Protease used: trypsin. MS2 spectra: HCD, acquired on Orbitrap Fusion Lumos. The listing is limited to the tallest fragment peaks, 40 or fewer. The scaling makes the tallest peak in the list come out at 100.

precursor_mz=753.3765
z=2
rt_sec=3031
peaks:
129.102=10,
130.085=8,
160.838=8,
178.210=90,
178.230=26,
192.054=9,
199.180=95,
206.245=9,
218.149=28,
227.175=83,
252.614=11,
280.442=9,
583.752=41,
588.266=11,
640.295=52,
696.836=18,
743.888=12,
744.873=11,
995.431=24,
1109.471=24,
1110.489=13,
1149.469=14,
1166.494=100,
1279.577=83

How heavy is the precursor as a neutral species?
The m/z less the proton mass (1.00728), all multiplied by 2, is 1504.738 Da.

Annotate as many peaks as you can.
129.102 = y1-18, 130.085 = y1-17, 199.180 = a2, 218.149 = y2, 227.175 = b2, 583.752 = y9^2, 640.295 = y10^2, 696.836 = y11^2, 744.873 = precursor-17^2, 995.431 = y7, 1109.471 = y8, 1149.469 = y9-17, 1166.494 = y9, 1279.577 = y10

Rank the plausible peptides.
LLLGNK[+114.0429]C[+57.0215]DMEAK
Est. probability: 0.99
Lower-ranked matches: n/a

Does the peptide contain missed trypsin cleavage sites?
None present.

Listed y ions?
y2, y7, y8, y9, y10 and y11.